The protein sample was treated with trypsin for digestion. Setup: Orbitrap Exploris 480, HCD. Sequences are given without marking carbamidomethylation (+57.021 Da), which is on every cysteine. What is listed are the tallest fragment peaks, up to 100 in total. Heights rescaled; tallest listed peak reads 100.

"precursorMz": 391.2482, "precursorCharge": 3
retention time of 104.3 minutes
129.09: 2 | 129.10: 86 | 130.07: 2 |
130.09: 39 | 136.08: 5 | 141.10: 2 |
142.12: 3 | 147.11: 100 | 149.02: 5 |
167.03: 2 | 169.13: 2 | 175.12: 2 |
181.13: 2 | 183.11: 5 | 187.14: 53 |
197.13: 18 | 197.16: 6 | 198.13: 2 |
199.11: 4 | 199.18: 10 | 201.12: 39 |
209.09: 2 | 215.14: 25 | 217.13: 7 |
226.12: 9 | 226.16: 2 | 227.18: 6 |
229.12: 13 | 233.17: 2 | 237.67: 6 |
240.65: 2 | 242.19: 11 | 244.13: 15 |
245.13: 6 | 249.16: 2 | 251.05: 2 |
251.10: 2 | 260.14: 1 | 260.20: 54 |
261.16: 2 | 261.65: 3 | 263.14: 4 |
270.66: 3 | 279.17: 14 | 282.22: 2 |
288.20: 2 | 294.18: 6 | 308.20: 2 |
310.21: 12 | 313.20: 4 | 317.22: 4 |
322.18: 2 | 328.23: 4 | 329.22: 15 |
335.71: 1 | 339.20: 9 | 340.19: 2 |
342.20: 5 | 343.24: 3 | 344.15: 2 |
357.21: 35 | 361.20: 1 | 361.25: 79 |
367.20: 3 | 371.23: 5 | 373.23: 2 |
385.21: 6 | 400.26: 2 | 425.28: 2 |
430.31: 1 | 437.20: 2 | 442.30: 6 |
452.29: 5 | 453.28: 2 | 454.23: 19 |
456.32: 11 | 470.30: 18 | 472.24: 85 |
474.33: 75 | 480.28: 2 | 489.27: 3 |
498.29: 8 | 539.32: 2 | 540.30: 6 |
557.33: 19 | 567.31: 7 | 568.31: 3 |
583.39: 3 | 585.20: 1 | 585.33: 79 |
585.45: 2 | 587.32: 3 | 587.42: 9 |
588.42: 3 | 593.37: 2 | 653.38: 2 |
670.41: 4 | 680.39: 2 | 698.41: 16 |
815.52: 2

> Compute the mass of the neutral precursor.
The value is 1170.723 Da, the product of (m/z − 1.00728) and 3.

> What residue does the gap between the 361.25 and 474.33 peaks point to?
The observed gap, 113.08, agrees with the residue mass of leucine or isoleucine (L/I), 113.08.

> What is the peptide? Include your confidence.
DLKDILITLK (firm, 99%)

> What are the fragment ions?
129.10: y1-H2O; 130.09: y1-NH3; 147.11: y1; 181.13: y3 2+; 187.14: IT-CO internal; 197.13: IT-H2O internal; 199.18: IL-CO internal; 201.12: a2; 215.14: IT internal; 227.18: IL internal; 229.12: b2; 237.67: y4 2+; 242.19: y2-H2O; 244.13: KD internal; 260.20: y2; 310.21: LIT-H2O internal; 328.23: LIT internal; 329.22: a3; 339.20: b3-H2O; 342.20: DIL internal; 343.24: y3-H2O; 357.21: b3; 361.25: y3; 454.23: b4-H2O; 456.32: y4-H2O; 470.30: LKDI internal; 472.24: b4; 474.33: y4; 557.33: a5; 567.31: b5-H2O; 585.33: b5; 670.41: a6; 680.39: b6-H2O; 698.41: b6; 815.52: y7

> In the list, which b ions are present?
b2, b3, b4, b5 and b6.

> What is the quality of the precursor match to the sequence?
From the calculated m/z, 391.2481, an error of +0.3 ppm follows.

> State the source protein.
Protein FAM98A (A0A8R2R9G0), residues 144 to 153.

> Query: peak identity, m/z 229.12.
The peak at m/z 229.12 is assigned to b2, which represents the first 2 residues (DL), charge 1+.